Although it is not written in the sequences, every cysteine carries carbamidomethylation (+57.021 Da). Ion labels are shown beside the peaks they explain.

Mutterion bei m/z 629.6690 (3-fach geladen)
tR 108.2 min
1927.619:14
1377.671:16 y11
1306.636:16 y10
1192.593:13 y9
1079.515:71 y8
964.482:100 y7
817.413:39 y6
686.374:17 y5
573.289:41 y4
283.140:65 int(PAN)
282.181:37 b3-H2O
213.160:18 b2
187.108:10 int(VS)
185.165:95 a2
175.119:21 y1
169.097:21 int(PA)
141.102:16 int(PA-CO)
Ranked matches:
1. IVSLPANLDFMIFNHR 99%
Chemical formula: C87H135N23O22S
Error: -1.1 ppm
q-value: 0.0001
Protein match: Membrane magnesium transporter isogeny (KK1_029095, A0A151S313)
Location: 77-92

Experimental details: Sample: Cajanus cajan. Conditions of this sample: material: leaf. Digestion was done with trypsin. Spectra were acquired on Q Exactive HF.